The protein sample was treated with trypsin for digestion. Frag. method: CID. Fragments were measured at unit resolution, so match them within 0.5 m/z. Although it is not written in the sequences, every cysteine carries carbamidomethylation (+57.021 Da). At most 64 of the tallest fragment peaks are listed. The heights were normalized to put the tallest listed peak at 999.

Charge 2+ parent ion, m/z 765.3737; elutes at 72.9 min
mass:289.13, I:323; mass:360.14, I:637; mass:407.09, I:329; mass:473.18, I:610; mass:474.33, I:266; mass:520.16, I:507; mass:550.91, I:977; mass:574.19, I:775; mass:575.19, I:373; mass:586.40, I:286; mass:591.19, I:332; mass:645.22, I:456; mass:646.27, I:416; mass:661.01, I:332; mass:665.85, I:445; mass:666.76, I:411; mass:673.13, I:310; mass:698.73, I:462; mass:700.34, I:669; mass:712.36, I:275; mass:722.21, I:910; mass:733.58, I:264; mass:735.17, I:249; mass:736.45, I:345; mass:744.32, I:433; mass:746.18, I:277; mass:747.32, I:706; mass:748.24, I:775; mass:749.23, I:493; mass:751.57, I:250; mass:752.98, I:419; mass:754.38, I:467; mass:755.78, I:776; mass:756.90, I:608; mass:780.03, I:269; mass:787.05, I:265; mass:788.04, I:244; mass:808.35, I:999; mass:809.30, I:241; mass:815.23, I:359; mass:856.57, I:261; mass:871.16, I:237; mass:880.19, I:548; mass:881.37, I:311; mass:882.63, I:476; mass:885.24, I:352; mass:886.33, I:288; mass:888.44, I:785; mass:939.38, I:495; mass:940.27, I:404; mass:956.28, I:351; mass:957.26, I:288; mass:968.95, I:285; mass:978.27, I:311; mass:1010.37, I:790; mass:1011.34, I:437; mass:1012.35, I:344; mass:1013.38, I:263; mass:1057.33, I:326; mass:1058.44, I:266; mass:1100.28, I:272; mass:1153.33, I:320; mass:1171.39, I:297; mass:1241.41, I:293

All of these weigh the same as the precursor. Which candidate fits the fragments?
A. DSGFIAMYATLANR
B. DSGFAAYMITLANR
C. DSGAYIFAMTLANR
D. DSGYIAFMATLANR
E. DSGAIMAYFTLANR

A; DSGFIAMYATLANR.

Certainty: 99%
Peak annotations: 289.13 y2 | 360.14 y3 | 407.09 b4 | 473.18 y4 | 474.33 y4 isotope | 520.16 b5 | 574.19 y5 | 575.19 y5 isotope | 591.19 b6 | 645.22 y6 | 722.21 b7 | 808.35 y7 | 809.30 y7 isotope | 885.24 b8 | 939.38 y8 | 956.28 b9 | 1010.37 y9 | 1011.34 y9 isotope | 1057.33 b10 | 1058.44 b10 isotope | 1241.41 b12